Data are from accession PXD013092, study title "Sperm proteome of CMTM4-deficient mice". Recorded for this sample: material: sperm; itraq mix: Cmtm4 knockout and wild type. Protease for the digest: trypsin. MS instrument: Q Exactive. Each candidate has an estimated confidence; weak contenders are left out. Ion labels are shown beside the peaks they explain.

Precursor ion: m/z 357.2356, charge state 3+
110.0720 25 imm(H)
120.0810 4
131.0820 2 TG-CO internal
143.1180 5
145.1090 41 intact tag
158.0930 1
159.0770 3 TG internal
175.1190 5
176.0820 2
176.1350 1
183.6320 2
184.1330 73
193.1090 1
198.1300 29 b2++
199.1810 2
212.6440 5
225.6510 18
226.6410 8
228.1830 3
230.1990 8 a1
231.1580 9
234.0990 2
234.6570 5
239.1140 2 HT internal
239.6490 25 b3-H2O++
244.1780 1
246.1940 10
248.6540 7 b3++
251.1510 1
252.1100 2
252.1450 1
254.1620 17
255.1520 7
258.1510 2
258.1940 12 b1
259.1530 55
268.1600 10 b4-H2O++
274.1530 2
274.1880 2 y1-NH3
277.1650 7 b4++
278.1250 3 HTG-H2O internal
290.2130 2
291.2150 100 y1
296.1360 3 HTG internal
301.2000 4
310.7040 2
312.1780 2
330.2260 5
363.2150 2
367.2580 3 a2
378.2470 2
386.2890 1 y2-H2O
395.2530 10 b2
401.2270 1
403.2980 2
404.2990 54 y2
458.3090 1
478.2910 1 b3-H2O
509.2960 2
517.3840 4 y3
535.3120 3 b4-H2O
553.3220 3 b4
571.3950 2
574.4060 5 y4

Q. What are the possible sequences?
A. (itraq4)-IHTGLLK(itraq4)
Reliability: confident

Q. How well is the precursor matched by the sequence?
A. From the calculated m/z, 357.2372, an error of -4.6 ppm follows.

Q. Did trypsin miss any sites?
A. No.